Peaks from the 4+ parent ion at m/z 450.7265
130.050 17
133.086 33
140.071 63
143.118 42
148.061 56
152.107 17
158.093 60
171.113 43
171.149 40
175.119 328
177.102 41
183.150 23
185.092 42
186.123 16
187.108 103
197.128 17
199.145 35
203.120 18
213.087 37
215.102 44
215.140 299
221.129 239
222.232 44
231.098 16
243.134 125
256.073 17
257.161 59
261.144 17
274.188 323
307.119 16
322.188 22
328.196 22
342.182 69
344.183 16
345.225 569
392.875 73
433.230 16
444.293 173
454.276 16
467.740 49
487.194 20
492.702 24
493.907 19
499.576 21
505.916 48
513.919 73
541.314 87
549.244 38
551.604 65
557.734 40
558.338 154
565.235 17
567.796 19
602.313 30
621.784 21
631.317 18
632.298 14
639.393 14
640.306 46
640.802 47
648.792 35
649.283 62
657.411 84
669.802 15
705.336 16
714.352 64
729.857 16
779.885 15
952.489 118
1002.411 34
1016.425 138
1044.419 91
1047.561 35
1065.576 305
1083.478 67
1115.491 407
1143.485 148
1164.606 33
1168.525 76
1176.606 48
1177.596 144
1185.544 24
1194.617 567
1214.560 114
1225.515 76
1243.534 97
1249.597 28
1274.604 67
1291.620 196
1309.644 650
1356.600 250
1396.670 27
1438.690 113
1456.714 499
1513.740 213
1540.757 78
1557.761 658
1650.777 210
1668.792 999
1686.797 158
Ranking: no confident match
Precursor neutral mass: 1798.877 Da

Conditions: The sample was prepared from Sordaria macrospora. Experimental condition: material: mycelium; medium: Sordaria Westergaard's medium with 50 nM biotin and 40 mg/L arginine; time: 4 days growth; treatment: biotin boost 10 µM, 30 min; extract: biotin affinity purification (Strep-Tactin). The proteins underwent trypsin digestion. Acquired on Q Exactive HF. The software merged each recognised isotope cluster into one peak at charge 1.